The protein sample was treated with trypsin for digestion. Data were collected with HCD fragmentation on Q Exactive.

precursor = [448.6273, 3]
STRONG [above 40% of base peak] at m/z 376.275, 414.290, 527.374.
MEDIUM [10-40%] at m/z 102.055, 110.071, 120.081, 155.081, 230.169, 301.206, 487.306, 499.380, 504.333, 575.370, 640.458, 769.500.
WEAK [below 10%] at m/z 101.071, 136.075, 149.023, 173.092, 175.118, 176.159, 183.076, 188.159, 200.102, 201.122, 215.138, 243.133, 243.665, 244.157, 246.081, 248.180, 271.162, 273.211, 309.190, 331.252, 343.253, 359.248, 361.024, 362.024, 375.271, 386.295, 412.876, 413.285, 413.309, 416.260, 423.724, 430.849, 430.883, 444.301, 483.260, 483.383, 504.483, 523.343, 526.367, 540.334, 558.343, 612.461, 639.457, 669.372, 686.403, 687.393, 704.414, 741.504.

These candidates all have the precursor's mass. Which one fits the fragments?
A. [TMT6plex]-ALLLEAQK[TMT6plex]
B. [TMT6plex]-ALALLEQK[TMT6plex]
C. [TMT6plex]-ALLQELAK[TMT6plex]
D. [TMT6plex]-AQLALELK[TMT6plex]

Which one? A, [TMT6plex]-ALLLEAQK[TMT6plex].

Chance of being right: 0.99
Peak labels: y1 = 376.28 | y2 = 504.33 | y3 = 575.37 | y4 = 704.41 | b1 = 301.21 | b2 = 414.29 | b3 = 527.37 | b4 = 640.46 | b5 = 769.50 | y1-NH3 = 359.25 | y2-NH3 = 487.31 | y2-NH3²⁺ = 244.16 | y3-NH3 = 558.34 | y4-H2O = 686.40 | y4-NH3 = 687.39 | a1 = 273.21 | a2 = 386.30 | a3 = 499.38 | a4 = 612.46 | a5 = 741.50 | int. AQ = 200.10 | int. LE-CO = 215.14 | int. LE = 243.13 | Imm-Q = 101.07 | Imm-E = 102.06 | tag ion = 230.17